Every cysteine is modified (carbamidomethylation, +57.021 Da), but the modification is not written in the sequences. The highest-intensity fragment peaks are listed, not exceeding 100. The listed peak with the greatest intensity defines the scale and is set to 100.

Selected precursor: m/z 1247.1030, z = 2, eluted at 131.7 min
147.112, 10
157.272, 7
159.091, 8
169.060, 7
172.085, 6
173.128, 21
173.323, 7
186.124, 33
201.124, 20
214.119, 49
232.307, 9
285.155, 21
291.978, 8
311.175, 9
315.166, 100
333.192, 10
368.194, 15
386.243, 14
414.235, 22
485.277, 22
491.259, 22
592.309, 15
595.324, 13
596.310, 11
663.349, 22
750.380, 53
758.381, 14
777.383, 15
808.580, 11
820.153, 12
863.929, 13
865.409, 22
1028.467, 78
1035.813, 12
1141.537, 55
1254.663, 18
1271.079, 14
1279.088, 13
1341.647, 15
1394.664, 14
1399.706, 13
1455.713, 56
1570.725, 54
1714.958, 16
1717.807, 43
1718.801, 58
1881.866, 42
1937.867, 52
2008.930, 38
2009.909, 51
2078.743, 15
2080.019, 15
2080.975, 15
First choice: TVNVAAGYFDGGSLIYDSATSAWK 99%
PTMs: none; Theoretical neutral mass: 2492.1860 Da; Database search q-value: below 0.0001; Measured neutral mass: 2492.191 Da; Order taken from the database: T1-V2, G7-Y8, S13-L14, S21-A22
Assignments: 147.112 y1 +K, 333.192 y2 +W, 491.259 y4 +SA, 592.309 y5 +T, 663.349 y6 +A, 750.380 y7 +S, 865.409 y8 +D, 1028.467 y9 +Y, 1141.537 y10 +I, 1341.647 y12 +SL, 1455.713 y14 +GG, 1570.725 y15 +D, 1717.807 y16 +F, 1937.867 y18 +GY, 2008.930 y19 +A, 201.124 b2 +TV, 315.166 b3 +N, 414.235 b4 +V, 485.277 b5 +A, 595.324 b7-H2O, 596.310 b7-NH3, 758.381 b8-H2O, 173.128 a2, 386.243 a4, 186.124 VN-CO internal, 214.119 VN internal, 285.155 NVA internal, 159.091 imm(W), 1718.801 y16 13C

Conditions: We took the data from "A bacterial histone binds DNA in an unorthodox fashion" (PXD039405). Recorded for this sample: organism: Bdellovibrio bacteriovorus; material: cells; extract: whole cell extract; method: Q Exactive, HCD, 120 min gradient. The digest was prepared with trypsin. Peptides were fragmented with HCD.